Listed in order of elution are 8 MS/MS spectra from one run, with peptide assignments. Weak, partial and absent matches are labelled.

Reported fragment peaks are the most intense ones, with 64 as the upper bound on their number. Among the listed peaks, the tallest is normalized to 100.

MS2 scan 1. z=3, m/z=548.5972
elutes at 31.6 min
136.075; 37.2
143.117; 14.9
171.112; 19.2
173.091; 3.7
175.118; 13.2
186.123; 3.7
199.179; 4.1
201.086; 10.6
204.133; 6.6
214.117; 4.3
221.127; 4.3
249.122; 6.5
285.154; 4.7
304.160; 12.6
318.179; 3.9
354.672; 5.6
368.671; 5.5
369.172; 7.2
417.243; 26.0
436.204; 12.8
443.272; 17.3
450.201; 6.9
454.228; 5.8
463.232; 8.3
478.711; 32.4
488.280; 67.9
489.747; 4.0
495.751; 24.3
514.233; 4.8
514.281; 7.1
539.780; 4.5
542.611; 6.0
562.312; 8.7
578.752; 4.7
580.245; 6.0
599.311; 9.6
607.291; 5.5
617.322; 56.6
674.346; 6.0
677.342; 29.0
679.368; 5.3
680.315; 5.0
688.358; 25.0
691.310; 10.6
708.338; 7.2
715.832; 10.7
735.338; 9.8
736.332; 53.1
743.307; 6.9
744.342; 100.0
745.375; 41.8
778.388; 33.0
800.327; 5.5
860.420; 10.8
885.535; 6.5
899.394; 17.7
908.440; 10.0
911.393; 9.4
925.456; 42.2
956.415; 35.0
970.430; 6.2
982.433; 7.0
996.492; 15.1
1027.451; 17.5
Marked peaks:
136.075	imm. Y
143.117	a2
171.112	b2
186.123	y2-18
204.133	y2
450.201	b9^2+
478.711	b10^2+
688.358	y7
745.375	y8
899.394	b9
956.415	b10
Possible peptides: {"GIQGYHGADGISGNP[Oxidation]GK": "unlikely"}

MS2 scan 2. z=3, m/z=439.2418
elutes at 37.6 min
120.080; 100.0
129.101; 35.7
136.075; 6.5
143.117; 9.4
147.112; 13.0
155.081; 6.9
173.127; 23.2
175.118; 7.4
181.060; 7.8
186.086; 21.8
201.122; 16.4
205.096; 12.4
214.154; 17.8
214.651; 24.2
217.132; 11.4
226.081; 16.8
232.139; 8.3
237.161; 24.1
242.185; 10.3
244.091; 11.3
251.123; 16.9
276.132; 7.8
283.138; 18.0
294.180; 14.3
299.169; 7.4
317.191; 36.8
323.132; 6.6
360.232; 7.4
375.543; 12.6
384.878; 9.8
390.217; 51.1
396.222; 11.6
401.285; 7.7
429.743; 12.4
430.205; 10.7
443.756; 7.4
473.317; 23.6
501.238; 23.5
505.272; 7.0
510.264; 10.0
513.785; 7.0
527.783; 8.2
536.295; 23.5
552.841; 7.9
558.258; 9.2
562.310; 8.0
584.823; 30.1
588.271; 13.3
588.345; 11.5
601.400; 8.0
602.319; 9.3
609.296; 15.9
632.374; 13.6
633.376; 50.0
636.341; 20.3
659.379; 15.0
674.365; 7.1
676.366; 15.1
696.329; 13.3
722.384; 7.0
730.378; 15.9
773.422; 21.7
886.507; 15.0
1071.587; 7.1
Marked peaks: no ion series assigned
Possible peptides: not identified

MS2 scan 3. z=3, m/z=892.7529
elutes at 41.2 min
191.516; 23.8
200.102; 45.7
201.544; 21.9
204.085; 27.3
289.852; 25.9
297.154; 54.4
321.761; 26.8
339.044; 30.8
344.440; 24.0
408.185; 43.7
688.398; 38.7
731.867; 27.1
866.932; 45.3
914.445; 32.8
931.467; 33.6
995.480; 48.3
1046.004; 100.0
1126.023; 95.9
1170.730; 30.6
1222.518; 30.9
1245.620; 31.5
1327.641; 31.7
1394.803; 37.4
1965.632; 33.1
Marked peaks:
200.102	int. AQ
297.154	int. PAQ
408.185	b4-18
688.398	y6
866.932	y16^2+
914.445	y8-17
931.467	y8
995.480	y18^2+
1046.004	y19^2+
1126.023	y20^2+
1245.620	y11
Possible peptides: {"EPAQC[Carbamidomethyl]TEQATVDTNSLQN[Deamidated]GDKLQK": "probable"}
Modifications: carbamidomethylation on C5 and deamidation on N18
Precursor error: +0.9 ppm
Share of listed intensity explained: 61%

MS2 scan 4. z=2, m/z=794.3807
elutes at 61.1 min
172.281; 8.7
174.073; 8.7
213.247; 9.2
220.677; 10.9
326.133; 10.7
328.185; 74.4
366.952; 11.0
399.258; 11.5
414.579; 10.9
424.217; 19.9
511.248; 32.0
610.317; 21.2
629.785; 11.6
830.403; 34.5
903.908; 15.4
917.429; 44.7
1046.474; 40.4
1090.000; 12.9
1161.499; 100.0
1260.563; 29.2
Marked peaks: no ion series assigned
Possible peptides: unassigned

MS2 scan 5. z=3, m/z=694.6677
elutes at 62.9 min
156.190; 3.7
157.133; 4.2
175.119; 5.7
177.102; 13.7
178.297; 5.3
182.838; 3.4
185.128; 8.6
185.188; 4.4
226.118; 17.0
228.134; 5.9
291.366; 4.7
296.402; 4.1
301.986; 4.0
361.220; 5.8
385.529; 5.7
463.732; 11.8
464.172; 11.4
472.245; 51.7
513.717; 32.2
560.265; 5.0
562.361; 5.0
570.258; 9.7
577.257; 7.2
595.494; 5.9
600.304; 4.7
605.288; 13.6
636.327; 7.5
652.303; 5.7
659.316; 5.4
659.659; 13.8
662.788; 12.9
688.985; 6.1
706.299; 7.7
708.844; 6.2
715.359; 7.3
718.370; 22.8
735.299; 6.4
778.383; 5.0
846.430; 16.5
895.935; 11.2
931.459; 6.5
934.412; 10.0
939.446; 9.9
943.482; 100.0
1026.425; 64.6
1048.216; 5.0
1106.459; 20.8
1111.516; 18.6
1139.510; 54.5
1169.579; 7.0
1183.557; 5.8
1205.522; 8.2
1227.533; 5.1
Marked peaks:
175.119	y1
177.102	a1
226.118	int. PQ
228.134	int. NI
361.220	y3
463.732	y8-17^2+
472.245	y8^2+
513.717	b8^2+
570.258	b9^2+
605.288	y5
688.985	precursor-17^3+
718.370	y6
846.430	y7
895.935	y15^2+
939.446	y16^2+
943.482	y8
1026.425	b8
1111.516	a9
1139.510	b9
Possible peptides: {"[Carbamidomethyl]-FSGYREDNIPQLEDVSR": "likely"}

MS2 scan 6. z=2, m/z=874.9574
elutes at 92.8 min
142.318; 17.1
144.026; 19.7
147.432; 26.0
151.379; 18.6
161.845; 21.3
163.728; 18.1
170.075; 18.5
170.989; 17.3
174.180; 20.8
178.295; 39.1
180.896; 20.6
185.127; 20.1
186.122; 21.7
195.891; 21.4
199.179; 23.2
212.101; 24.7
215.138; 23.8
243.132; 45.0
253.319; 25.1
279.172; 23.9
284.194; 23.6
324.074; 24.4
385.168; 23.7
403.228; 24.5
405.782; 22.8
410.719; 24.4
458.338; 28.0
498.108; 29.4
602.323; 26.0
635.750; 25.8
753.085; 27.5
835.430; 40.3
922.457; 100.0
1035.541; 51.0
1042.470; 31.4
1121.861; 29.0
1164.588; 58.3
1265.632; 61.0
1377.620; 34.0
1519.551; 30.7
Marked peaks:
186.122	y1-18
215.138	a2
243.132	b2
403.228	y3
835.430	y7
922.457	y8
1035.541	y9
1164.588	y10
1265.632	y11
Possible peptides: {"ELLQTELSGFLDAQK[Carbamidomethyl]": "unlikely"}

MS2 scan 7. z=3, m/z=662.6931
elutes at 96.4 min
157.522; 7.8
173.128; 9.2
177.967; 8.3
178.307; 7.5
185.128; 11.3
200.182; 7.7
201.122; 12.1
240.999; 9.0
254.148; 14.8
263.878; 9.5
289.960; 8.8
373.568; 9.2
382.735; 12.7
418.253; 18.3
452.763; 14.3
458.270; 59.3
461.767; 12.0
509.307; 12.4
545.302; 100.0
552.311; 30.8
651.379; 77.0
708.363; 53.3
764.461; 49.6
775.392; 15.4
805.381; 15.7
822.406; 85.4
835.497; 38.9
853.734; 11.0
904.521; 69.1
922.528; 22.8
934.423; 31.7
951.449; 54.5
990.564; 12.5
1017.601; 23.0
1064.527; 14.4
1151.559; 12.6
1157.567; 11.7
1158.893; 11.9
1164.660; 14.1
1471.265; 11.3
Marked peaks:
173.128	int. SL-28
185.128	int. IA
201.122	int. SL
458.270	y4
545.302	y5
552.311	b5
651.379	b6
708.363	y6
764.461	b7
805.381	y7-17
822.406	y7
835.497	b8
904.521	b9-18
922.528	b9
934.423	y8-17
951.449	y8
1017.601	b10-18
1064.527	y9
1151.559	y10
1164.660	b11
Possible peptides: {"[Carbamidomethyl]-LPNGLVIASLENYSPVSR": "unlikely"}

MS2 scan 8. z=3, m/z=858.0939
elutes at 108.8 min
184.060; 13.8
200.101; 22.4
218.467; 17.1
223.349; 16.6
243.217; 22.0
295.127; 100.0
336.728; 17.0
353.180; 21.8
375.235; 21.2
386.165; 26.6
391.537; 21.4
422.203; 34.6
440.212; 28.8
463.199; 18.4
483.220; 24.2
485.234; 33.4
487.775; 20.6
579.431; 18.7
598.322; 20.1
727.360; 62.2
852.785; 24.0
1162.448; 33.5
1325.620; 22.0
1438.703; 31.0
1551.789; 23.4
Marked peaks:
200.101	b2
295.127	y2
386.165	b4
485.234	b5
598.322	b6
727.360	b7
Possible peptides: {"[Carbamidomethyl]-AAGEVLEPANLLAEEKDEDLLFE": "possible"}

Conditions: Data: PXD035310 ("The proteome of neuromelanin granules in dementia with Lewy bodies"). Species sampled: Homo sapiens. Digest: trypsin. MS2 spectra: HCD, acquired on Orbitrap Fusion Lumos.